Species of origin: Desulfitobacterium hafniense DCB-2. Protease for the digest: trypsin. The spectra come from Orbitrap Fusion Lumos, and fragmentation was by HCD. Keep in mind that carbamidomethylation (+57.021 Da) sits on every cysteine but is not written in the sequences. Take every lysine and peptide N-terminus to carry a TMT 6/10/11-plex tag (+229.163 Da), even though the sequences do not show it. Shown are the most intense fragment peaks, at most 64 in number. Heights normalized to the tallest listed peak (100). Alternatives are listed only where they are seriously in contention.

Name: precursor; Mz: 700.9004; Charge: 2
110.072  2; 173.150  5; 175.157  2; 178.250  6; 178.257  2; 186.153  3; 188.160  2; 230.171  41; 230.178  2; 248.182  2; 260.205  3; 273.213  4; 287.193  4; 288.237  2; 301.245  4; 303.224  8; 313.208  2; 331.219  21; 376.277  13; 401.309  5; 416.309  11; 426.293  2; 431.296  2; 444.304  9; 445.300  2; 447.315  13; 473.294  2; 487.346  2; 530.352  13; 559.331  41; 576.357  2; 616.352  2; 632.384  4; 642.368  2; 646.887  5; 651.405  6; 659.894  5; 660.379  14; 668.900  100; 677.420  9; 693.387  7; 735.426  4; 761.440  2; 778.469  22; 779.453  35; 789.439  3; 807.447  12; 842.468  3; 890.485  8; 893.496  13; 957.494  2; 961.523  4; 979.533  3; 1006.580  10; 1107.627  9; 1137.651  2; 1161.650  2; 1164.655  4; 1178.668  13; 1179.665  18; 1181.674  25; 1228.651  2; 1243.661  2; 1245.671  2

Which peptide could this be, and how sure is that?
TIDTFM[+15.9949]AK
Conf.: 99%

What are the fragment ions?
whole tag	230.171
a1	303.224
b1	331.219
y1	376.277
a2	416.309
b2-H2O	426.293
b2	444.304
y2	447.315
y3-CH4SO	530.352
b3	559.331
a4	632.384
b4-H2O	642.368
b4	660.379
parent-CH4SO²⁺	668.900
y4-CH4SO	677.420
y5-CH4SO	778.469
a5	779.453
b5-H2O	789.439
b5	807.447
y5	842.468
b6-CH4SO	890.485
y6-CH4SO	893.496
y6	957.494
b7-CH4SO	961.523
y7-CH4SO	1006.580

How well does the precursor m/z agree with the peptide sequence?
Calculation gives m/z 700.8966, hence an error of +5.4 ppm.

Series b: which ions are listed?
b1, b2, b3, b4 and b5.

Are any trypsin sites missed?
None present.

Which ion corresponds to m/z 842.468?
What appears at m/z 842.468 is y5, namely the last 5 residues (TFMAK), charge 1+.